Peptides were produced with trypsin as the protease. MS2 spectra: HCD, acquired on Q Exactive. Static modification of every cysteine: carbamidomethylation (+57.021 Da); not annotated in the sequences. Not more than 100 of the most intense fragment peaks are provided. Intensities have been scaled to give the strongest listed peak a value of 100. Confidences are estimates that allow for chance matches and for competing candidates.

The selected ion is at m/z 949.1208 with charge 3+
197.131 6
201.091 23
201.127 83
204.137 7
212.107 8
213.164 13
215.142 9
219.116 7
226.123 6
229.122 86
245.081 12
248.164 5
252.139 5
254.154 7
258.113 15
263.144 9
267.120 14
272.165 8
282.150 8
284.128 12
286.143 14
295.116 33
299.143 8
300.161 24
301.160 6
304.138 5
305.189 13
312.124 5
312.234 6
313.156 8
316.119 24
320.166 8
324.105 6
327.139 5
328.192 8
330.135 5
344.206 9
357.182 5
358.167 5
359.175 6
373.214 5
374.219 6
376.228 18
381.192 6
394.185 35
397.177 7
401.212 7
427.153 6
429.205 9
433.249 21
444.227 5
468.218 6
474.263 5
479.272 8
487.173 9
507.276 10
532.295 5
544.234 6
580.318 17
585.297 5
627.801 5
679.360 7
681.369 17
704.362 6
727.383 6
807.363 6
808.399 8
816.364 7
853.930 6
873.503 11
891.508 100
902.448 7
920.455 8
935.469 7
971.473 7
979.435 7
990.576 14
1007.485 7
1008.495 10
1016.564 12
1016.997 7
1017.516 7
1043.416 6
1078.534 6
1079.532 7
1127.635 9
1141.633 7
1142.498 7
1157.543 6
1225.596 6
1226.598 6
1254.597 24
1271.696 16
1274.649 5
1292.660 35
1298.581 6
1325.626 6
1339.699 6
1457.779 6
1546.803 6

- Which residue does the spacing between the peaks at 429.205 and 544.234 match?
  The gap equals 115.029 and corresponds to aspartate (D), which has a residue mass of 115.027.

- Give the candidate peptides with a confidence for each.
  VEAEDLGVYYCFQGSHVPLTFGAGTK (prob. 99%)

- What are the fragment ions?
  201.127 a2+ | 229.122 b2+ | 248.164 y2+ | 272.165 a3+ | 282.150 b3-H2O+ | 286.143 internal DLG | 300.161 b3+ | 305.189 y3+ | 312.124 internal EAE-H2O | 316.119 internal AED | 320.166 internal GVY | 330.135 internal EAE | 358.167 internal EDL | 376.228 y4+ | 381.192 internal GSHV | 401.212 a4+ | 429.205 b4+ | 433.249 y5+ | 487.173 internal YYC | 544.234 b5+ | 580.318 y6+ | 681.369 y7+ | 853.930 y16++ | 873.503 y9-H2O+ | 891.508 y9+ | 935.469 y17++ | 990.576 y10+ | 1008.495 y18-NH3++ | 1016.997 y18++ | 1127.635 y11+ | 1226.598 b22-H2O++ | 1271.696 y13+